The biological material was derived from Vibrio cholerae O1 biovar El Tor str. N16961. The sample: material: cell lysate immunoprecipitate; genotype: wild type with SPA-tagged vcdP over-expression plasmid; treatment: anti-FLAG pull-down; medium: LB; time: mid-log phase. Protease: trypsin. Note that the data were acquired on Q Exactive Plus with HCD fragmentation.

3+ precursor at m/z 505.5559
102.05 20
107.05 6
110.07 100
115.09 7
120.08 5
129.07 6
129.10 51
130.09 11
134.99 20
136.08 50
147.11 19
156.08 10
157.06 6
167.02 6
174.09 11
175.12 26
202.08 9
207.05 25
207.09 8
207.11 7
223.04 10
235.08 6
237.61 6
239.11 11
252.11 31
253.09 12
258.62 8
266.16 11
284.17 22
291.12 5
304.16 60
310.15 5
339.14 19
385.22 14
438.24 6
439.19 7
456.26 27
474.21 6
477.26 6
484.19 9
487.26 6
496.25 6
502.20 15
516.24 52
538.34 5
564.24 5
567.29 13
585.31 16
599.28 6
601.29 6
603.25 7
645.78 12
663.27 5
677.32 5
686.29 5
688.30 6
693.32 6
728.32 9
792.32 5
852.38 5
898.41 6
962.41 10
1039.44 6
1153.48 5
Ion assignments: 175.12 [y(1)+ +R], 304.16 [y(2)+ +E], 516.24 [y(4)+ +PD], 258.62 [y(4)++], 663.27 [y(5)+ +M[Oxidation]], 792.32 [y(6)+ +E], 962.41 [y(8)+ +GI], 202.08 [b(2)+ +NS], 852.38 [b(8)+], 599.28 [y(5)-CH4SO+], 728.32 [y(6)-CH4SO+], 174.09 [a(2)+], 439.19 [int(SVDH)], 102.05 [imm(E)], 110.07 [imm(H)]
First choice: NSVDHGIEM[Oxidation]PDER (99%)
PTMs: oxidation on M9
Formula: C60H95N19O25S
Explained intensity: 37%
Cleavages seen: 7 of 12
Source protein: Chemotaxis protein CheA (VC_2063, Q9KQD7)
Protein positions: 511-523